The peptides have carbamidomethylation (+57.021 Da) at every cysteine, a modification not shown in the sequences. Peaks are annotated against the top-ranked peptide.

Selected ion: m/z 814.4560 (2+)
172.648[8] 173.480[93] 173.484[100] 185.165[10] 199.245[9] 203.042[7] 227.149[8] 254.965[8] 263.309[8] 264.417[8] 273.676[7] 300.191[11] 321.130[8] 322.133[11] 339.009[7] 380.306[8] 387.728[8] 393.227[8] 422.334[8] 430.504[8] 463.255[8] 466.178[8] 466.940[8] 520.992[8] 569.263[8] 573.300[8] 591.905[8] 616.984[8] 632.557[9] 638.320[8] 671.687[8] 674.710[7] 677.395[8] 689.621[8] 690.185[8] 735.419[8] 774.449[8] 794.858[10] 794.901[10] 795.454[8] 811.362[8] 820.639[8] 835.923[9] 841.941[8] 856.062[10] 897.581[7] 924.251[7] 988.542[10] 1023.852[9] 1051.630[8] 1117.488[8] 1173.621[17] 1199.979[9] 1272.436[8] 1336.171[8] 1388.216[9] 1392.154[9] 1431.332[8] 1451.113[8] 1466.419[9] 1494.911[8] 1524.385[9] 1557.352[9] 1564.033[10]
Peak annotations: y10 988.542, y12 +GQ 1173.621, a2 185.165
Best match: LVLEGQSSPVSSAVVR (tentative, 60%)

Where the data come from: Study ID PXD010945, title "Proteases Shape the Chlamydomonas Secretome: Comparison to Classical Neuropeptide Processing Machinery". Taxon: Chlamydomonas reinhardtii. The digest was prepared with trypsin. The spectra come from Orbitrap Fusion, and fragmentation was by HCD.